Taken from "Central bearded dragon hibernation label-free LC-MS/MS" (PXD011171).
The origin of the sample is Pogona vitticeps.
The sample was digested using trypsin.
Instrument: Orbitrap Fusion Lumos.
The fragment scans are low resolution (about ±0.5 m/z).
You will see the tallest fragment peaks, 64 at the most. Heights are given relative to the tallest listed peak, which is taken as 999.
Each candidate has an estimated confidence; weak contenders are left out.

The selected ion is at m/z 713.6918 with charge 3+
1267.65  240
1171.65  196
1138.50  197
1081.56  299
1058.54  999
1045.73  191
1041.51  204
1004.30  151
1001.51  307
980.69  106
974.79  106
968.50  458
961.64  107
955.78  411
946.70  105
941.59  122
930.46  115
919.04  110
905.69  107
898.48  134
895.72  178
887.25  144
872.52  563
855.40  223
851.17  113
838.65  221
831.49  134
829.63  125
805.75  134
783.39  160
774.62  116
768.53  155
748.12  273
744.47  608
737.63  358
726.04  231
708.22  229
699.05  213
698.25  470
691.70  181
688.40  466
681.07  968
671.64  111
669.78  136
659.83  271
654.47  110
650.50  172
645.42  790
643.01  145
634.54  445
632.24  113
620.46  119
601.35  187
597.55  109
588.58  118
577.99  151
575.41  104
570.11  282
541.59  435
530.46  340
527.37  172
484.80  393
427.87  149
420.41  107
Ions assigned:
m/z 420.41: b8++
m/z 484.80: b9++
m/z 530.46: y4+
m/z 541.59: b10++
m/z 570.11: b11++
m/z 634.54: b12++
m/z 645.42: y5+
m/z 698.25: b13++
m/z 744.47: y6+
m/z 748.12: b14++
m/z 768.53: b7+
m/z 805.75: b15++
m/z 872.52: y7+
m/z 919.04: b17++
m/z 968.50: b9+
m/z 1001.51: y8+
m/z 1041.51: y9-NH3+
m/z 1058.54: y9+
m/z 1081.56: b10+
m/z 1171.65: y10+
m/z 1267.65: b12+
Possible peptides:
1. KKHADGMAELGEQVDNLQR, 0.99
Modified residues: none; Monoisotopic mass: 2138.0539 Da; Precursor error: -0.1 ppm; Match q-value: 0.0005; Protein match: Myosin-15 isoform X1 (MYH15, A0ABM5FX89); Organism: Pogona vitticeps; Neutral mass: 2138.054 Da